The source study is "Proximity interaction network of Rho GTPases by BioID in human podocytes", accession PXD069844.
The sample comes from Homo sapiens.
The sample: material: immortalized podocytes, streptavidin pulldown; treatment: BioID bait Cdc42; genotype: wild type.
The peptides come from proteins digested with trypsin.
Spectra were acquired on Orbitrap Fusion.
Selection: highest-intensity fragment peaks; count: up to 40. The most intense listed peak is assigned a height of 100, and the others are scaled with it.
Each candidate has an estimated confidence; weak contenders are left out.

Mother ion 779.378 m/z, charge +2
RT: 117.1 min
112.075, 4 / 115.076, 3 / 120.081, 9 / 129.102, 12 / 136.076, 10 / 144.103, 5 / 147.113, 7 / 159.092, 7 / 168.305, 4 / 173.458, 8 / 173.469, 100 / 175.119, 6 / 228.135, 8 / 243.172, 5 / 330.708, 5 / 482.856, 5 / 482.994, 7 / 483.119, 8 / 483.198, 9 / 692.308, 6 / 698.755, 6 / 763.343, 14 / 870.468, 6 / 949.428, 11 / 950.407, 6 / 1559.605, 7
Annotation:
763.343 → y6
949.428 → y7
228.135 → b2
159.092 → immonium W
692.308 → y5
175.119 → y1
Top candidate: VQGPNLWAC(cm)LENR [fairly high]
PTMs: carboxymethylation on C9 | Matched intensity: 18% | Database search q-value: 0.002 | Observed mass: 1556.741 Da